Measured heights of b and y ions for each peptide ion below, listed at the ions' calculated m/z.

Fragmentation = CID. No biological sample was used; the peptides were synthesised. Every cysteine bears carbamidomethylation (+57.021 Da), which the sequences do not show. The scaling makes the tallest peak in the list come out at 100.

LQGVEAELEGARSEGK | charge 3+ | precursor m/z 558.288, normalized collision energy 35
<pre>
productMz:780.387, intensity:6.0, assignment:y15^2
productMz:716.357, intensity:100.0, assignment:y14^2
productMz:687.847, intensity:4.0, assignment:y13^2
productMz:638.312, intensity:10.0, assignment:y12^2
productMz:573.791, intensity:2.0, assignment:y11^2
productMz:473.751, intensity:1.0, assignment:y9^2
productMz:242.150, intensity:6.0, assignment:b2
</pre>

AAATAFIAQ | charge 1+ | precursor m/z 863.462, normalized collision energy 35
<pre>
productMz:792.425, intensity:14.0, assignment:y8
productMz:721.388, intensity:7.0, assignment:y7
productMz:717.393, intensity:90.0, assignment:b8
productMz:650.351, intensity:7.0, assignment:y6
productMz:646.356, intensity:100.0, assignment:b7
productMz:549.303, intensity:2.0, assignment:y5
productMz:533.272, intensity:25.0, assignment:b6
productMz:478.266, intensity:10.0, assignment:y4
productMz:386.203, intensity:3.0, assignment:b5
</pre>

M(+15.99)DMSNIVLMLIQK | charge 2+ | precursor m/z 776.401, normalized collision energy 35
<pre>
productMz:1405.689, intensity:11.1, assignment:b12
productMz:1404.759, intensity:5.1, assignment:y12
productMz:1277.630, intensity:20.2, assignment:b11
productMz:1164.546, intensity:31.3, assignment:b10
productMz:1158.692, intensity:18.2, assignment:y10
productMz:1071.659, intensity:10.1, assignment:y9
productMz:1051.462, intensity:33.3, assignment:b9
productMz:957.617, intensity:28.3, assignment:y8
productMz:920.422, intensity:25.2, assignment:b8
productMz:844.532, intensity:100.0, assignment:y7
productMz:807.338, intensity:23.2, assignment:b7
productMz:745.464, intensity:90.9, assignment:y6
productMz:708.269, intensity:43.4, assignment:b6
productMz:702.883, intensity:11.1, assignment:y12^2
productMz:645.370, intensity:16.2, assignment:y11^2
productMz:632.380, intensity:53.5, assignment:y5
productMz:595.185, intensity:12.1, assignment:b5
productMz:579.849, intensity:3.0, assignment:y10^2
productMz:501.340, intensity:62.6, assignment:y4
productMz:481.142, intensity:3.0, assignment:b4
productMz:479.312, intensity:2.0, assignment:y8^2
productMz:394.110, intensity:6.1, assignment:b3
productMz:388.255, intensity:29.3, assignment:y3
productMz:275.171, intensity:10.1, assignment:y2
</pre>

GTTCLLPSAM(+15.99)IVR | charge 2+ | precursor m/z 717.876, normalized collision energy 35
<pre>
productMz:1260.633, intensity:2.0, assignment:b12
productMz:1161.564, intensity:1.0, assignment:b11
productMz:1015.597, intensity:3.0, assignment:y9
productMz:902.513, intensity:16.0, assignment:y8
productMz:901.445, intensity:2.0, assignment:b9
productMz:789.429, intensity:100.0, assignment:y7
productMz:743.376, intensity:1.0, assignment:b7
productMz:692.376, intensity:2.0, assignment:y6
productMz:689.365, intensity:2.0, assignment:y12^2
productMz:646.323, intensity:33.0, assignment:b6
productMz:638.841, intensity:4.0, assignment:y11^2
productMz:605.344, intensity:2.0, assignment:y5
productMz:588.317, intensity:3.0, assignment:y10^2
productMz:534.307, intensity:4.0, assignment:y4
productMz:533.239, intensity:5.0, assignment:b5
productMz:387.271, intensity:2.0, assignment:y3
productMz:274.187, intensity:1.0, assignment:y2
</pre>

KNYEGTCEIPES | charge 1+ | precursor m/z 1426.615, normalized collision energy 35
<pre>
productMz:1321.573, intensity:7.1, assignment:b11
productMz:1095.478, intensity:100.0, assignment:b9
productMz:982.393, intensity:14.3, assignment:b8
productMz:853.351, intensity:10.7, assignment:b7
productMz:835.350, intensity:7.1, assignment:y7
productMz:693.320, intensity:7.1, assignment:b6
</pre>

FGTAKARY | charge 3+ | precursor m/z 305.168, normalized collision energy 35
<pre>
productMz:409.219, intensity:6.0, assignment:y3
productMz:383.714, intensity:100.0, assignment:y7^2
productMz:366.711, intensity:1.0, assignment:b7^2
productMz:355.203, intensity:17.0, assignment:y6^2
productMz:269.161, intensity:1.0, assignment:y4^2
productMz:253.142, intensity:1.0, assignment:b5^2
productMz:205.097, intensity:4.0, assignment:b2
</pre>

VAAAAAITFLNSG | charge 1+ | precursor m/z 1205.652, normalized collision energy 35
<pre>
productMz:1130.620, intensity:100.0, assignment:b12
productMz:1043.588, intensity:27.0, assignment:b11
productMz:1035.547, intensity:2.0, assignment:y11
productMz:964.510, intensity:2.0, assignment:y10
productMz:929.545, intensity:56.0, assignment:b10
productMz:893.473, intensity:1.0, assignment:y9
productMz:822.436, intensity:4.0, assignment:y8
productMz:816.461, intensity:40.0, assignment:b9
productMz:751.398, intensity:3.0, assignment:y7
productMz:669.393, intensity:4.0, assignment:b8
productMz:638.314, intensity:2.0, assignment:y6
productMz:568.345, intensity:11.0, assignment:b7
productMz:455.261, intensity:2.0, assignment:b6
</pre>

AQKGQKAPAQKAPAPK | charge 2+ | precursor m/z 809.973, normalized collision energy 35
<pre>
productMz:1419.843, intensity:5.0, assignment:y14
productMz:1375.781, intensity:19.0, assignment:b14
productMz:1291.748, intensity:22.0, assignment:y13
productMz:1234.727, intensity:6.0, assignment:y12
productMz:1207.691, intensity:36.0, assignment:b12
productMz:1136.653, intensity:12.0, assignment:b11
productMz:1106.668, intensity:19.0, assignment:y11
productMz:1008.559, intensity:7.0, assignment:b10
productMz:978.573, intensity:53.0, assignment:y10
productMz:907.536, intensity:100.0, assignment:y9
productMz:810.483, intensity:7.0, assignment:y8
productMz:774.454, intensity:8.0, assignment:y15^2
productMz:712.410, intensity:36.0, assignment:b7
productMz:710.425, intensity:54.0, assignment:y14^2
productMz:688.394, intensity:49.0, assignment:b14^2
productMz:646.378, intensity:22.0, assignment:y13^2
productMz:641.373, intensity:19.0, assignment:b6
productMz:611.388, intensity:14.0, assignment:y6
productMz:604.349, intensity:6.0, assignment:b12^2
productMz:513.278, intensity:11.0, assignment:b5
productMz:483.293, intensity:24.0, assignment:y5
productMz:412.255, intensity:41.0, assignment:y4
</pre>

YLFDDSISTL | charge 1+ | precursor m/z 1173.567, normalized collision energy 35
<pre>
productMz:1042.473, intensity:61.0, assignment:b9
productMz:941.425, intensity:41.0, assignment:b8
productMz:897.420, intensity:22.0, assignment:y8
productMz:854.393, intensity:100.0, assignment:b7
productMz:750.352, intensity:4.0, assignment:y7
productMz:741.309, intensity:24.0, assignment:b6
productMz:654.277, intensity:37.0, assignment:b5
productMz:635.325, intensity:2.0, assignment:y6
productMz:539.250, intensity:14.0, assignment:b4
productMz:520.298, intensity:2.0, assignment:y5
productMz:433.266, intensity:3.0, assignment:y4
productMz:424.223, intensity:1.0, assignment:b3
</pre>

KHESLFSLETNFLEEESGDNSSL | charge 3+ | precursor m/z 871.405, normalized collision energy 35
<pre>
productMz:1670.703, intensity:11.1, assignment:y15
productMz:1541.660, intensity:11.1, assignment:y14
productMz:1440.613, intensity:15.6, assignment:y13
productMz:1326.570, intensity:6.7, assignment:y12
productMz:1286.638, intensity:11.1, assignment:b11
productMz:1242.556, intensity:55.5, assignment:y22^2
productMz:1241.056, intensity:97.8, assignment:b22^2
productMz:1197.540, intensity:100.0, assignment:b21^2
productMz:1179.501, intensity:31.1, assignment:y11
productMz:1154.024, intensity:48.9, assignment:b20^2
productMz:1097.003, intensity:44.5, assignment:b19^2
productMz:1071.547, intensity:24.4, assignment:b9
productMz:1066.417, intensity:20.0, assignment:y10
productMz:1039.489, intensity:15.6, assignment:b18^2
productMz:1010.979, intensity:28.9, assignment:b17^2
productMz:967.463, intensity:42.2, assignment:b16^2
productMz:942.504, intensity:20.0, assignment:b8
productMz:937.375, intensity:35.6, assignment:y9
productMz:902.941, intensity:22.2, assignment:b15^2
productMz:838.420, intensity:75.5, assignment:b14^2
productMz:829.420, intensity:17.8, assignment:b7
productMz:808.332, intensity:51.1, assignment:y8
productMz:773.899, intensity:84.4, assignment:b13^2
productMz:742.388, intensity:66.7, assignment:b6
productMz:717.357, intensity:68.9, assignment:b12^2
productMz:679.289, intensity:22.2, assignment:y7
productMz:643.822, intensity:35.6, assignment:b11^2
productMz:595.320, intensity:11.1, assignment:b5
productMz:592.257, intensity:20.0, assignment:y6
productMz:586.801, intensity:28.9, assignment:b10^2
productMz:536.277, intensity:44.5, assignment:b9^2
productMz:535.236, intensity:4.4, assignment:y5
productMz:482.236, intensity:8.9, assignment:b4
productMz:471.756, intensity:24.4, assignment:b8^2
productMz:415.214, intensity:6.7, assignment:b7^2
productMz:395.204, intensity:2.2, assignment:b3
productMz:371.698, intensity:11.1, assignment:b6^2
productMz:306.166, intensity:4.4, assignment:y3
</pre>

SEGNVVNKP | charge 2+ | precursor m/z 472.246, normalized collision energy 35
<pre>
productMz:828.421, intensity:100.0, assignment:b8
productMz:727.410, intensity:70.0, assignment:y7
productMz:700.326, intensity:38.0, assignment:b7
productMz:670.388, intensity:40.0, assignment:y6
productMz:586.283, intensity:28.0, assignment:b6
productMz:556.345, intensity:17.0, assignment:y5
productMz:487.215, intensity:35.0, assignment:b5
productMz:457.277, intensity:82.0, assignment:y4
productMz:428.730, intensity:26.0, assignment:y8^2
productMz:414.714, intensity:22.0, assignment:b8^2
productMz:388.146, intensity:24.0, assignment:b4
productMz:358.208, intensity:41.0, assignment:y3
productMz:335.698, intensity:25.0, assignment:y6^2
productMz:274.103, intensity:38.0, assignment:b3
productMz:244.166, intensity:24.0, assignment:y2
productMz:217.082, intensity:31.0, assignment:b2
</pre>